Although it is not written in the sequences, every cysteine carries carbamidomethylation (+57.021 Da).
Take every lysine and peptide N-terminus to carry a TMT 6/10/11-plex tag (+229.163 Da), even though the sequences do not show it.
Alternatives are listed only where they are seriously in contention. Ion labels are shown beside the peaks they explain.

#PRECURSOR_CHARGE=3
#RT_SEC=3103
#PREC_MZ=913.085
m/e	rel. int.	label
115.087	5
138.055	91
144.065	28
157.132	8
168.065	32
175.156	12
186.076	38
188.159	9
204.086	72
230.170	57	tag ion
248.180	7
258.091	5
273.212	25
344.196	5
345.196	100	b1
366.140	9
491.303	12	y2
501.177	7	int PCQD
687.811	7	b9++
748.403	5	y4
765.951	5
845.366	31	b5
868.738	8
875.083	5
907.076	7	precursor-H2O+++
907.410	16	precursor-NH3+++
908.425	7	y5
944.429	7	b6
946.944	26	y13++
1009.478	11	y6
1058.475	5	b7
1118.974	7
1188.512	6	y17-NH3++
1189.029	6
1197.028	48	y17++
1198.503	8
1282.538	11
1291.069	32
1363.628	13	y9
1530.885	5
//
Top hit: DPCQDVNCRPQETCQEKD
Probability: 0.99
Alternative assignments: -
Modified residues: only the fixed ones
Chemical formula: C103[13C]8H179N31[15N]2O41S3
Monoisotopic mass: 2736.2307 Da
Matched intensity: 46%
Source protein: Fc gamma binding protein (FCGBP, A0A3Q2I7S8)
Location: 1342-1359
Protein's organism: Equus caballus
Precursor neutral mass: 2736.233 Da
Cleavage: one end was not made by the enzyme
Residues whose order the peaks leave open: P2-D5, C8-R9, P10-E12, Q15-E16, K17-D18

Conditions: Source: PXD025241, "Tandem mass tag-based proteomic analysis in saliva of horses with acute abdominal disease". Derived from Equus caballus. Saliva collected by Salivette; acetone precipitation, DTT reduction, iodoacetamide alkylation, trypsin digestion, TMT 6-plex labelling with pooled internal standard; nano-LC (UltiMate 3000 RSLCnano) with Q Exactive Plus MS/MS. Conditions of this sample: material: saliva; mixed conditions: acute abdominal disease and healthy horses with pooled internal standard. The proteins underwent trypsin digestion. Instrument | Q Exactive Plus.